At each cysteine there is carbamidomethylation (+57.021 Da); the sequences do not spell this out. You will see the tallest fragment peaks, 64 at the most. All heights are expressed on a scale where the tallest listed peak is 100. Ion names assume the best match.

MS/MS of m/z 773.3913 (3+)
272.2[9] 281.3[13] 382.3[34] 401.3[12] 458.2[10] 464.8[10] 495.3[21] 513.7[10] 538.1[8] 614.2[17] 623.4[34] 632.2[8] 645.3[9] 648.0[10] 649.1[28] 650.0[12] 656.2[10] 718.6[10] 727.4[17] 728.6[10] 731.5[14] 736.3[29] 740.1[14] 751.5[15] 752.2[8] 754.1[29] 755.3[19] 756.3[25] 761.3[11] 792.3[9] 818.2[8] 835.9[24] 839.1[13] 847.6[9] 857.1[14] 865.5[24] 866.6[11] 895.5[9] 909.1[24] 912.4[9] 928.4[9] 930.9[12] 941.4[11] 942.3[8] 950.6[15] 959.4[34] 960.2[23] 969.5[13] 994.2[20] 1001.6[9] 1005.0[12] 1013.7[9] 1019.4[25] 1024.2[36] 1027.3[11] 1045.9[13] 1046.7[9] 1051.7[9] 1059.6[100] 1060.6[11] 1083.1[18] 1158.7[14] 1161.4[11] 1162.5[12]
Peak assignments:
1059.6,y18 2+
1024.2,y17 2+
623.4,y6
959.4,y16 2+
382.3,y4
754.1,y13 2+
736.3,y7
1019.4,b17 2+
909.1,y15 2+
865.5,y8
495.3,y5
727.4,b12 2+
281.3,y3
1161.4,b10
866.6,y8 13C
1027.3,b9
272.2,b3
912.4,b15 2+ or a8
792.3,b13 2+
Best match: AEAETFYQSK(+6)YEELQITAGK(+6) (0.99)
Molecular formula: C91[13C]12H156N24O36
Theoretical neutral mass: 2317.1517 Da
Explained intensity: 45%
Bonds covered: 13 of 19
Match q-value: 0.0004
Source protein: Keratin, type II cytoskeletal 1 (Krt1, P04104)
Measured neutral mass: 2317.152 Da
Residues the ladder does not order: A1-E2, F6-Y7, Q8-S9, Y11-E12, A18-K20

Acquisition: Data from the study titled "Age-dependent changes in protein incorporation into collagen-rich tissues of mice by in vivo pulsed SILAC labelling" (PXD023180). Taxonomy: Mus musculus. Proteolysis: trypsin. Fragmentation used: CID. Low-resolution MS/MS; allow 0.5 m/z on fragment masses.